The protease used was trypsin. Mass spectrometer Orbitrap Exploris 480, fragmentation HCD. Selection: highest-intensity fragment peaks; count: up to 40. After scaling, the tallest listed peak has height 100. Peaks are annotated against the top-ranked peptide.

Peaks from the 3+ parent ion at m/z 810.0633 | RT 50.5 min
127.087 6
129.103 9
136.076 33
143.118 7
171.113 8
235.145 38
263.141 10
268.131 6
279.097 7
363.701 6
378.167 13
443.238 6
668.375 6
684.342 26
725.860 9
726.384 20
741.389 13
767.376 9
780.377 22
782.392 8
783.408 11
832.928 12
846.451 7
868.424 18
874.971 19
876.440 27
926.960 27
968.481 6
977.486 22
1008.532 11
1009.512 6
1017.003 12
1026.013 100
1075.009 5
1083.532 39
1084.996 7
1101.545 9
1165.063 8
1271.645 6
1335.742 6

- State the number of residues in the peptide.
  21 residues long.

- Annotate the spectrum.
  {"443.238": "y4", "780.377": "y7 +HAE", "725.860": "y12²⁺", "782.392": "y13²⁺ +L", "832.928": "y14²⁺ +T", "876.440": "y15²⁺ +S", "926.960": "y16²⁺ +T", "977.486": "y17²⁺ +T", "1026.013": "y18²⁺ +P", "684.342": "y18³⁺", "1083.532": "y19²⁺ +D", "1165.063": "y20²⁺ +Y", "263.141": "b2 +VY", "378.167": "b3 +D", "968.481": "y17-H2O²⁺", "1017.003": "y18-H2O²⁺", "1075.009": "y19-NH3²⁺", "235.145": "a2", "279.097": "internal YD", "136.076": "imm(Y)"}

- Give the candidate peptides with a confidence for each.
  #1 VYDPTTSTLNVRWDHAEGNPR (confident)